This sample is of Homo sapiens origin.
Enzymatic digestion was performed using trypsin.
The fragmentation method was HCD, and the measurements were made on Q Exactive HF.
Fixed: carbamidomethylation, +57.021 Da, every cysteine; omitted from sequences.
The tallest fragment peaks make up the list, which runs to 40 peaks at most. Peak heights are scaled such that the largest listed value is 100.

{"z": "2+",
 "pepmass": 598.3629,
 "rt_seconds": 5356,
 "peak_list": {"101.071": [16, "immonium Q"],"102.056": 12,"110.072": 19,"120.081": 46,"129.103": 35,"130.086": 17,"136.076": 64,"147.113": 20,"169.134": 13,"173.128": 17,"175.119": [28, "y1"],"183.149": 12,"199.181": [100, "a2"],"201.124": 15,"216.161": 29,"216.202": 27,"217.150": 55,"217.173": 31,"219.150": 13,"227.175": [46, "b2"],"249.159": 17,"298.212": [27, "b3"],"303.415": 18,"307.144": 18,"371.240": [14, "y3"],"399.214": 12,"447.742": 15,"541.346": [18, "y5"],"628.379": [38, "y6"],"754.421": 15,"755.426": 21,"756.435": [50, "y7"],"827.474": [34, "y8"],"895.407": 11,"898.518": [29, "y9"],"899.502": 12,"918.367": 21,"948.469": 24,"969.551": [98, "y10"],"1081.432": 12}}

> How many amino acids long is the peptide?
Number of residues: 12.

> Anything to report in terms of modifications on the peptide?
None.

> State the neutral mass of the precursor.
Result 1194.711 Da; calc: (m/z − 1.00728) × 2.

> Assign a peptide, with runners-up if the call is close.
LIAAAQSGLPVR
P(correct): 99%